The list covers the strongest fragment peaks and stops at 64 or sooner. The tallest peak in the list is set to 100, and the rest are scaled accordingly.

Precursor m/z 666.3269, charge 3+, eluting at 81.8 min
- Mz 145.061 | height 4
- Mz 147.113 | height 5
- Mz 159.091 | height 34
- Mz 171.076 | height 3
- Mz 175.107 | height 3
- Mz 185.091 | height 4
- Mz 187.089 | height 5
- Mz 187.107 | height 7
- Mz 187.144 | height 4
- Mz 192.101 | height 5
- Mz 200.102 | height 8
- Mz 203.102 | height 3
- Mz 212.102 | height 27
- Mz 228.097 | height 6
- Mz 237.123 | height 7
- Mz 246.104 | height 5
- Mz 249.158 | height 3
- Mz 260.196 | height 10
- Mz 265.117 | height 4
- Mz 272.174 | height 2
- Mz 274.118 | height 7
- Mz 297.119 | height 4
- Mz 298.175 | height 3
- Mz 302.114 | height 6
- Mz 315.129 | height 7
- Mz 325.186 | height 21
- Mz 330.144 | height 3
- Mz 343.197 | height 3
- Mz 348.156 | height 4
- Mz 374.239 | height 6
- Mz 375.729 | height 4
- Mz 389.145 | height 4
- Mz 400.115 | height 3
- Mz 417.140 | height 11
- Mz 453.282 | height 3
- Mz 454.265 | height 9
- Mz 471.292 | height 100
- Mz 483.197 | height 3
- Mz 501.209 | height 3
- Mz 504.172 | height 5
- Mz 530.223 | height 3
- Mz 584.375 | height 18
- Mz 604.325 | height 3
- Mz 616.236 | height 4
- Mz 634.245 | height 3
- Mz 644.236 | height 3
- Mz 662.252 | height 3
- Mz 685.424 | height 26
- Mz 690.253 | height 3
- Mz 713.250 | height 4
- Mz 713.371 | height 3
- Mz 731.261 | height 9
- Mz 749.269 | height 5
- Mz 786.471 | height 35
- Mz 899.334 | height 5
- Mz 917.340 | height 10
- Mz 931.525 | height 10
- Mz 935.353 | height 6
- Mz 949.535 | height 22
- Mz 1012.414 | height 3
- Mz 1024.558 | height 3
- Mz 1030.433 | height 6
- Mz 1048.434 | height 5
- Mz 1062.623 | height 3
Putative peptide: SGTSWDDWLYTTLPNLK, probability 99%
Molecular formula: C92H133N21O29
Monoisotopic mass: 1995.9578 Da
Share of listed intensity explained: 82%
Bonds covered: 12 of 16
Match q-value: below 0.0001
Protein's organism: Phaeodactylum tricornutum
Neutral mass: 1995.959 Da
Order taken from the database: S1-G2, T3-D6
Explained peaks: 145.061 -> b2; 147.113 -> y1; 159.091 -> imm. W; 175.107 -> int(TT-CO); 185.091 -> int(TT-H2O); 203.102 -> int(TT); 212.102 -> int(PN); 228.097 -> b3-H2O; 237.123 -> int(YT-CO); 260.196 -> y2; 265.117 -> int(YT); 274.118 -> int(SW); 302.114 -> int(WD); 315.129 -> b4-H2O; 325.186 -> int(LPN); 374.239 -> y3; 389.145 -> int(SWD); 417.140 -> int(WDD); 453.282 -> y4-H2O; 454.265 -> y4-NH3; 471.292 -> y4; 501.209 -> b5-H2O; 504.172 -> int(SWDD); 530.223 -> int(DDWL); 584.375 -> y5; 616.236 -> b6-H2O; 634.245 -> b6; 685.424 -> y6; 731.261 -> b7-H2O; 749.269 -> b7; 786.471 -> y7; 917.340 -> b8-H2O; 931.525 -> y8-H2O; 935.353 -> b8; 949.535 -> y8; 1030.433 -> b9-H2O; 1048.434 -> b9; 1062.623 -> y9

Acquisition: In terms of species, the sample is from Phaeodactylum tricornutum. Protease: trypsin. Acquisition instrument: Q Exactive Plus.